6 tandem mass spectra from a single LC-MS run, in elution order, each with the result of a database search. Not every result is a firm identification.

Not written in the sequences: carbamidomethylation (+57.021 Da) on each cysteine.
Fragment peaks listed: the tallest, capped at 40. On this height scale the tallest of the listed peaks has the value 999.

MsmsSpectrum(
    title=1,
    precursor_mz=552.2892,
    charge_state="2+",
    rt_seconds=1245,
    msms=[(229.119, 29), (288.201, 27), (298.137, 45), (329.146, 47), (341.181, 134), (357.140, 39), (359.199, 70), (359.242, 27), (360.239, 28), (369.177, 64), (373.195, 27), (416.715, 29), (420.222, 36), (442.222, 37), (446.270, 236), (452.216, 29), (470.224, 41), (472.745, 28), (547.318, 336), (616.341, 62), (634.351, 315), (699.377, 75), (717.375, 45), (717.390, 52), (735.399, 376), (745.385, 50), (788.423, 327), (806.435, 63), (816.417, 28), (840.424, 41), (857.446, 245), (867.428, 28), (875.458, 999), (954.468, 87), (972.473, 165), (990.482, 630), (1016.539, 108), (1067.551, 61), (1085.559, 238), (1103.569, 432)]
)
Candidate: LDS[Dehydrated]ATSTSALR
How sure: favoured
Other candidates: LDSAT[Dehydrated]STSALR [outside chance]
The site of the modification is ambiguous.
Fragment matches under the best match:
mz,ion
229.119,b2
288.201,y2
298.137,b3
329.146,int(S[Dehydrated]ATS)
341.181,a4
357.140,int(DS[Dehydrated]AT)
359.199,y7-18(2+)
359.242,y3
369.177,b4
446.270,y4
452.216,b5-18
470.224,b5
547.318,y5
616.341,y6-18
634.351,y6
717.390,y7-18
735.399,y7
788.423,y8-18
806.435,y8
857.446,y9-18
875.458,y9
972.473,y10-18
990.482,y10
1103.569,parent

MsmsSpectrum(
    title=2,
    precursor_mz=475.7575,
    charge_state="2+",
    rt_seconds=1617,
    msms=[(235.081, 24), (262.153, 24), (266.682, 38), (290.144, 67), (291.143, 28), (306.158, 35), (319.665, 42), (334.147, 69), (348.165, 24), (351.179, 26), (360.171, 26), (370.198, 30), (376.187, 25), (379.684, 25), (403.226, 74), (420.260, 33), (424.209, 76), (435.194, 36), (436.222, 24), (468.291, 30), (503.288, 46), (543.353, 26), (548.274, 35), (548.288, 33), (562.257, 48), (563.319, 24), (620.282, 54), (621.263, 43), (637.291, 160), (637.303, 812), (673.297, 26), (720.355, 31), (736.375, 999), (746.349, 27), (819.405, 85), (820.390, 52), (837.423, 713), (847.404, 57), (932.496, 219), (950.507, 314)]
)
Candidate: LTVD[Dehydrated]HLDR
How sure: probable
Monoisotopic mass: 949.4981 Da
Intensity explained: 72%
Protein: TonB-dependent outer membrane channel HutA (hutA, A0A0H3CA06)
Order taken from the database: D4-H5, D7-R8
Fragment matches:
mz,ion
235.081,int(D[Dehydrated]H)
290.144,y2
348.165,int(D[Dehydrated]HL)
360.171,y6-17(2+)
403.226,y3
548.288,b5
620.282,y5-17
637.303,y5
736.375,y6
819.405,y7-18
820.390,y7-17
837.423,y7
950.507,parent

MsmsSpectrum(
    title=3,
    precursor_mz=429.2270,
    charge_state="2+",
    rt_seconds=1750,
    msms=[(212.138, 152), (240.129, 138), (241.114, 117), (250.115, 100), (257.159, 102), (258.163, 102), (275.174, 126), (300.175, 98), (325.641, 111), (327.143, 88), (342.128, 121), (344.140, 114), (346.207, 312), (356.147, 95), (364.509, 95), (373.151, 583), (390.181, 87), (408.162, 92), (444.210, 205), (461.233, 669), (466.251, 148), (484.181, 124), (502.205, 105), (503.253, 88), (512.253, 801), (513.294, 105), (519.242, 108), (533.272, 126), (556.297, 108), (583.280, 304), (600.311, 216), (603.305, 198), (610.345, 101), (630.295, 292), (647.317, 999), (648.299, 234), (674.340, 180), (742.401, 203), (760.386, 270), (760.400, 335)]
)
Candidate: PLWDAQK
How sure: secure
Monoisotopic mass: 856.4443 Da
Intensity explained: 58%
Protein: Uncharacterized protein (CCNA_02295, A0A0H3C8Q2)
Order taken from the database: Q6-K7
Fragment matches:
mz,ion
257.159,y2-18
275.174,y2
346.207,y3
373.151,int(WDA)
444.210,y4-17
461.233,y4
512.253,b4
583.280,b5
630.295,y5-17
647.317,y5
742.401,y6-18
760.400,y6

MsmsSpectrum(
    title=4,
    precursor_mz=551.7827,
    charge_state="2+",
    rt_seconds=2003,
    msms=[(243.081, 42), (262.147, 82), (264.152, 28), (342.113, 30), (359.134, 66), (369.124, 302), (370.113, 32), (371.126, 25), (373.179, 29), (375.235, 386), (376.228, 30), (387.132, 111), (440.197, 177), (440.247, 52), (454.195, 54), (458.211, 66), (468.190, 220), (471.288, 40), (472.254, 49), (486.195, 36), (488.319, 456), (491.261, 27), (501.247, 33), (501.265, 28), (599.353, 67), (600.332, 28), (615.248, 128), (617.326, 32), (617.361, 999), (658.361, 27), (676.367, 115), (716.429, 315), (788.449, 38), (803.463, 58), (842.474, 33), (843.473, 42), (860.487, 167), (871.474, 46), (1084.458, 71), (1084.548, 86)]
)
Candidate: [Glu->pyro-Glu]-EMGSVELLSR
How sure: favoured
Fragment matches:
mz,ion
243.081,b2
262.147,y2
369.124,b4-18
375.235,y3
387.132,b4
468.190,b5-18
471.288,y4-17
486.195,b5
488.319,y4
599.353,y5-18
600.332,y5-17
615.248,b6
617.361,y5
716.429,y6
803.463,y7
842.474,y8-18
860.487,y8

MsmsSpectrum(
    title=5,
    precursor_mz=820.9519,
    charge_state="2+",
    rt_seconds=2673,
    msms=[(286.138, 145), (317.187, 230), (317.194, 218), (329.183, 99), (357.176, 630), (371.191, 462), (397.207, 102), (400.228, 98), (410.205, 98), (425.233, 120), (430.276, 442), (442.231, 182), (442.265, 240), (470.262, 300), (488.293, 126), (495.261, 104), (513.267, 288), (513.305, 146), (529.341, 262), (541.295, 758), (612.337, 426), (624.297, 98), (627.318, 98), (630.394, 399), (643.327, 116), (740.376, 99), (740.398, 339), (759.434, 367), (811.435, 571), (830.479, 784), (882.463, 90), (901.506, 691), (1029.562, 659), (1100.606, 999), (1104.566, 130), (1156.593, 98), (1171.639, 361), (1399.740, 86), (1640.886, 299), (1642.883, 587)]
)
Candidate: AAVDLAAQAAETVLAAR
How sure: secure
Monoisotopic mass: 1639.8893 Da
Intensity explained: 79%
Protein: ATP synthase subunit b (atpF, Q9AB66)
Order taken from the database: A1-V3, A15-R17
Fragment matches:
mz,ion
286.138,int(AVD)
317.194,y3
329.183,a4
357.176,b4
371.191,int(DLAA)
430.276,y4
442.265,a5
470.262,b5
513.305,a6
529.341,y5
541.295,b6
612.337,b7
630.394,y6
740.398,b8
759.434,y7
811.435,b9
830.479,y8
882.463,b10
901.506,y9
1029.562,y10
1100.606,y11
1171.639,y12
1399.740,y14
1640.886,parent

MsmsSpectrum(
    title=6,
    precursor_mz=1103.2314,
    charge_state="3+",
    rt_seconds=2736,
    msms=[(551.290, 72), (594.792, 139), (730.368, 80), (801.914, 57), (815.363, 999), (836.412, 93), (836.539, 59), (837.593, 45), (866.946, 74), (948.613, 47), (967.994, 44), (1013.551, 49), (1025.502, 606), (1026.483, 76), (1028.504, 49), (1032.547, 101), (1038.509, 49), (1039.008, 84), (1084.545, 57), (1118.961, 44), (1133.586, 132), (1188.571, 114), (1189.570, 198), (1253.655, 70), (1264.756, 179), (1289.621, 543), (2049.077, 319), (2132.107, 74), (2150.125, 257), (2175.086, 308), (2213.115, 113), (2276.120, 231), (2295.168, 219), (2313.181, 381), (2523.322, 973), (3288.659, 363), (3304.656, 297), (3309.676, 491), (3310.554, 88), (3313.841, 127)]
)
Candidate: QGQSLDYDKLILEVETN[Deamidated]GAVTPVDAVAYAAR
How sure: uncertain
Fragment matches:
mz,ion
551.290,y5
801.914,b14(2+)
836.412,y8
1032.547,y10
1038.509,b19(2+)
1039.008,b19(2+) M+1
1133.586,y11
2175.086,b20
2276.120,b21

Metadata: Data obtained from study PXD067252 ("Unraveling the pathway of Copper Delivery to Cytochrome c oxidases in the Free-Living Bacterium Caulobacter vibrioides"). The origin of the sample is Caulobacter vibrioides NA1000. Experimental condition: strain: NA1000; material: whole cells. The proteins were cleaved with trypsin. These spectra were measured on timsTOF Pro.